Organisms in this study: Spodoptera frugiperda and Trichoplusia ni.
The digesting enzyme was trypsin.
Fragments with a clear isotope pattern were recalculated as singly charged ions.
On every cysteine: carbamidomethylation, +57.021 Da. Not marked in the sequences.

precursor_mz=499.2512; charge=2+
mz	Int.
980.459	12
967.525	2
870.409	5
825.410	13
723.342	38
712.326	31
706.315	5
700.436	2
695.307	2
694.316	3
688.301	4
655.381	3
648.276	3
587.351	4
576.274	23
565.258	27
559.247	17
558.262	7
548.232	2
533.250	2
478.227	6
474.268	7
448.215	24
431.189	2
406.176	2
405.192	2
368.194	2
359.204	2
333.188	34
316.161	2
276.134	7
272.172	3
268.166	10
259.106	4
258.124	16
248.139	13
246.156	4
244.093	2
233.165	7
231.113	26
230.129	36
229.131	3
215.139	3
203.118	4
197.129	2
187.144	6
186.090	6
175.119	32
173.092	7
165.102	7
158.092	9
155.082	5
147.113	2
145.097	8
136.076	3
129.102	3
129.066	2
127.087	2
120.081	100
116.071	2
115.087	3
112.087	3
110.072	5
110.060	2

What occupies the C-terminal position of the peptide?
Arginine, symbol R.

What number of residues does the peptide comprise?
Residues: 9.

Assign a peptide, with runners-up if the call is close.
ATLFSSSER
Match probability: 99%

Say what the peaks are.
112.087 is imm R-NH3, 120.081 is imm F, 145.097 is a2, 155.082 is b2-H2O, 158.092 is y1-NH3, 173.092 is b2, 175.119 is y1, 187.144 is internal TL-CO, 197.129 is internal TL-H2O, 215.139 is internal TL, 268.166 is b3-H2O, 478.227 is y4, 548.232 is y5-NH3, 565.258 is y5, 694.316 is y6-H2O, 712.326 is y6, 825.410 is y7

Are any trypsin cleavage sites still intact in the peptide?
The peptide contains none.

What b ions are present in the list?
b2.

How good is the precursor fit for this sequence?
Against the calculated m/z of 499.2511, the error is +0.2 ppm.

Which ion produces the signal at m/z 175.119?
The identity of the m/z 175.119 peak is y1: the last residue (R), charge 1+.